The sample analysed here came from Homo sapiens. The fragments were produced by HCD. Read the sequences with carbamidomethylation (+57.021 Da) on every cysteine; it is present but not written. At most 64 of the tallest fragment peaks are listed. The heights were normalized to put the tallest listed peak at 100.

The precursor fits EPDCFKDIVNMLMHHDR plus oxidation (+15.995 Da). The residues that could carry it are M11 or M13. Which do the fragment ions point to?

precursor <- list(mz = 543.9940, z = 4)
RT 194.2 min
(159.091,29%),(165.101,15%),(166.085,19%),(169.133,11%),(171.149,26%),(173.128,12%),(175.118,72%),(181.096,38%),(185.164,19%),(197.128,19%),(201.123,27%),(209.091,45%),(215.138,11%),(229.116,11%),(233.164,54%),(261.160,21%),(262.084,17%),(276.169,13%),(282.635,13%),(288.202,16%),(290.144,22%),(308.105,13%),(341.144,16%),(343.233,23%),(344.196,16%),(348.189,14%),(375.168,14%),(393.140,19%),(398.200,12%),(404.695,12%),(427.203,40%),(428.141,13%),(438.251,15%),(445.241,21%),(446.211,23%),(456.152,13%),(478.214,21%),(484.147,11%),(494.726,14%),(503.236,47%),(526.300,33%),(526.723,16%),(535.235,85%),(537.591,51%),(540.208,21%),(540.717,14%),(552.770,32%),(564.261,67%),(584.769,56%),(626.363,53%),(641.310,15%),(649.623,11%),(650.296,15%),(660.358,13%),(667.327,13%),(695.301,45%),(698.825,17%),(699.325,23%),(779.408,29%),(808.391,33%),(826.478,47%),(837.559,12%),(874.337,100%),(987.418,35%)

There is a fit between y6++ at 404.695, y5+ at 695.301 and y6+ at 808.391 and M11, and none between y6++ at 404.695, y5+ at 695.301 and y6+ at 808.391 and M13. Site: M11. Peptide: EPDCFKDIVNM[Oxidation]LMHHDR.

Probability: 99%
Labelled peaks: y1+ = 175.12, DI-CO internal = 201.12, b2-H2O+ = 209.09, DI internal = 229.12, NM[Oxidation] internal = 262.08, FK internal = 276.17, y4++ = 282.64, y2+ = 290.14, CF internal = 308.11, NM[Oxidation]L internal = 375.17, y6++ = 404.70, y3+ = 427.20, y7-CH4SO++ = 446.21, y7++ = 478.21, b4-H2O+ = 484.15, y8-CH4SO++ = 503.24, y8-NH3++ = 526.72, y8++ = 535.24, y9-CH4SO++ = 552.77, y4+ = 564.26, y9++ = 584.77, y10++ = 641.31, y15+++ = 649.62, y5+ = 695.30, y11++ = 698.83, y11++ M+1 = 699.33, y6+ = 808.39, b7-H2O+ = 874.34, b8-H2O+ = 987.42